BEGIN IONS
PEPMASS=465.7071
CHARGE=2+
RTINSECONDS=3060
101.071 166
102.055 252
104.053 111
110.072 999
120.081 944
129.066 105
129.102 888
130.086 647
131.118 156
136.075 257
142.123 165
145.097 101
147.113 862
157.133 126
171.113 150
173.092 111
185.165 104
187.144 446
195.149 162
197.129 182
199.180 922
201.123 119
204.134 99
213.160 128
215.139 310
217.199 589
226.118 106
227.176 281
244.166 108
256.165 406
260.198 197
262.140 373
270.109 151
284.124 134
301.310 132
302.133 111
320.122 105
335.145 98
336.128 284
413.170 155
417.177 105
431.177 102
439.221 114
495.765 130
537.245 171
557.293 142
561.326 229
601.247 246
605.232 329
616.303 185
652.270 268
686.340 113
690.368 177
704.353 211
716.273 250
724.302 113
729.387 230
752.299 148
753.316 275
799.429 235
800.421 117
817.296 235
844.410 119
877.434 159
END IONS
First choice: ITDFGM(+15.99)CK [90%]
Modifications: oxidation on M6; Chemical formula: C39H63N9O13S2; Theoretical neutral mass: 929.3987 Da; Precursor error: +1.0 ppm; Backbone bonds with an ion: 3 of 7; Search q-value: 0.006; Source protein: Protein kinase C gamma type (Prkcg, P63318); Precursor neutral mass: 929.400 Da; Residues the ladder does not order: I1-T2, F4-C7
Assigned peaks: 104.053 -> imm. M | 120.081 -> imm. F | 129.102 -> y(1)-H2O | 130.086 -> y(1)-NH3 | 147.113 -> y(1) | 187.144 -> a(2) | 197.129 -> b(2)-H2O | 215.139 -> b(2) | 320.122 -> int DFG | 537.245 -> y(5)-CH4SO | 601.247 -> y(5) | 716.273 -> y(6)

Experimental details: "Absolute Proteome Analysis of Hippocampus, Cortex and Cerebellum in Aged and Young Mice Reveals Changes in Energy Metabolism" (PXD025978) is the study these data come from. The sample was obtained from Mus musculus. Recorded for this sample: strain: C57BL/10J; extract: SDS lysate, MED FASP LysC and trypsin digest. The protease here was trypsin. Which instrument and fragmentation? Q Exactive HF and HCD.